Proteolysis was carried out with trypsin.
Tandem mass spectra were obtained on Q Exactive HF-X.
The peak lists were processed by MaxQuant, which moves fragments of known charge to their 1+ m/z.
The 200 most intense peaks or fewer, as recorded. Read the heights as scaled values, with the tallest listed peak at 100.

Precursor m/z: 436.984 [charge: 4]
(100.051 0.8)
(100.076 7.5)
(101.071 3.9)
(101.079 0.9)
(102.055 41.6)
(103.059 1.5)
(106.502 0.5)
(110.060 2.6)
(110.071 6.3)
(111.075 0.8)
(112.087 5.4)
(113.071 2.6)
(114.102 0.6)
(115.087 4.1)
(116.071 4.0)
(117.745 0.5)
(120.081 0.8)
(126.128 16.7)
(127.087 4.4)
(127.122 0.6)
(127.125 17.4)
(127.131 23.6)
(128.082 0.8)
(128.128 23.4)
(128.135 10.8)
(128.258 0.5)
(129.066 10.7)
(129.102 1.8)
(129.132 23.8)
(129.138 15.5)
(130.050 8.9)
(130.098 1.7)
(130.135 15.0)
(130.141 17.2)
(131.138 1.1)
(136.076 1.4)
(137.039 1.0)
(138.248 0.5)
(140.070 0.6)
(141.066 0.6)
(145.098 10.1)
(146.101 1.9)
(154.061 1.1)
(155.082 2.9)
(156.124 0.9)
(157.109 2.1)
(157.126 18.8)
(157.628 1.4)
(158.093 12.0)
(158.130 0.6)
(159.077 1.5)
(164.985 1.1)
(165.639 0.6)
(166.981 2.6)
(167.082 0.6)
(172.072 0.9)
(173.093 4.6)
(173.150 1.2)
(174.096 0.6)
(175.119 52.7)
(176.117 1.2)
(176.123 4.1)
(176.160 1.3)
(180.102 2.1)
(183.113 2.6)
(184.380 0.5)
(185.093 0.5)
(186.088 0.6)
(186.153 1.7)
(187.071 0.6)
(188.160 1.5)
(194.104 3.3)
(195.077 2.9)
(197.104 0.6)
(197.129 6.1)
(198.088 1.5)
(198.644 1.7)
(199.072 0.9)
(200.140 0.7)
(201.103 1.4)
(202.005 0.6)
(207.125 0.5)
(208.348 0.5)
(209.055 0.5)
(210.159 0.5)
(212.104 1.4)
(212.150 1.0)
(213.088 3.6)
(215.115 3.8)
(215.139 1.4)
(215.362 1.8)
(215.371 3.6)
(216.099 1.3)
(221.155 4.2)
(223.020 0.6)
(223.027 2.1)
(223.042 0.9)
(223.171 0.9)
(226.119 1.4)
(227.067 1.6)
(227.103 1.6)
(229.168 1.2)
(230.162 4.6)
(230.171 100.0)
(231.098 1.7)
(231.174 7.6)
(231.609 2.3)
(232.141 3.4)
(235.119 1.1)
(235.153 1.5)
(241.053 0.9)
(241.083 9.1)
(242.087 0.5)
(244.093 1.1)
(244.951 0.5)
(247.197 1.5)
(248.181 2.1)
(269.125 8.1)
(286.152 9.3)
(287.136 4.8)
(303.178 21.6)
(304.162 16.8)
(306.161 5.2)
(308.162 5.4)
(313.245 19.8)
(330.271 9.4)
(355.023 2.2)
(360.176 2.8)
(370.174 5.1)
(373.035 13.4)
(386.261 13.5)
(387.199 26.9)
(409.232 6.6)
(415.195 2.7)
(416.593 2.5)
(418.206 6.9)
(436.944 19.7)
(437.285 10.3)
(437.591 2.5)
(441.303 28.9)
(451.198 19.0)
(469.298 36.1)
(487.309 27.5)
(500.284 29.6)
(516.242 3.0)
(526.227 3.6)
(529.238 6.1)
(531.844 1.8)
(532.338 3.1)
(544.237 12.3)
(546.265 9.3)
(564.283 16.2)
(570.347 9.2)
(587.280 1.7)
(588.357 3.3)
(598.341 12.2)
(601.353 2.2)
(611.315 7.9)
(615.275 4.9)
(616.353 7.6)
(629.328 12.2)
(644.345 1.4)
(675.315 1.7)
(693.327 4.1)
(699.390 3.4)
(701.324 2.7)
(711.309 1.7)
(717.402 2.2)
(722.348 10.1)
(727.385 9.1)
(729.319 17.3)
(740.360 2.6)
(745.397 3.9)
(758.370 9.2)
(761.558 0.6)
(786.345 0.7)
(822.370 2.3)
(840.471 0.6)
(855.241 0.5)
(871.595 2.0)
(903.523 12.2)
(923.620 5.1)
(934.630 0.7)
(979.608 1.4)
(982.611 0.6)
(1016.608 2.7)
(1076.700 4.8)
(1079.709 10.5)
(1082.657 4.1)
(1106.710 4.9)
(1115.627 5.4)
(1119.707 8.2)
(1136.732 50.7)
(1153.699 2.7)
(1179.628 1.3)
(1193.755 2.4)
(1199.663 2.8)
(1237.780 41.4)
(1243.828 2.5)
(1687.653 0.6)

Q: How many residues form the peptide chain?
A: The peptide is 13 residues long.

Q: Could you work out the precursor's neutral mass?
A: 1743.907 Da, the result of (m/z minus 1.00728) times 4.

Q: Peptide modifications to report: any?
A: Yes, the peptide has a TMT 6/10/11-plex tag on K8.

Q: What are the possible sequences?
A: EREEANLK(+229.16)QDAGR
Conf.: confident

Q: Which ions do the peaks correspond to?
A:
101.071  immonium Q
102.055  a1
103.059  a1 isotope
112.087  immonium R-NH3
126.128  tag reporter
127.122  tag reporter
127.125  tag reporter
127.131  tag reporter
128.128  tag reporter
128.135  tag reporter
129.132  tag reporter
129.138  tag reporter
130.135  tag reporter
130.141  tag reporter
131.138  tag reporter
157.109  y1-H2O
158.093  y1-NH3
175.119  y1
176.123  y1 isotope
215.115  y2-NH3
230.171  intact tag
231.174  intact tag isotope
232.141  y2
244.093  DAG internal
269.125  b2-NH3
286.152  b2
303.178  y3
387.199  a3
415.195  b3
418.206  y4
516.242  a4
526.227  b4-H2O
529.238  y5-NH3
544.237  b4
546.265  y5
587.280  a5
601.353  y9++
615.275  b5
701.324  a6
711.309  b6-H2O
729.319  b6
903.523  y6
1016.608  y7
1199.663  b8

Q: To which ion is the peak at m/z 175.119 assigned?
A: For m/z 175.119, the assignment is y1: the last residue (R), charge 1+.

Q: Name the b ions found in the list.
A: b2, b3, b4, b5, b6 and b8.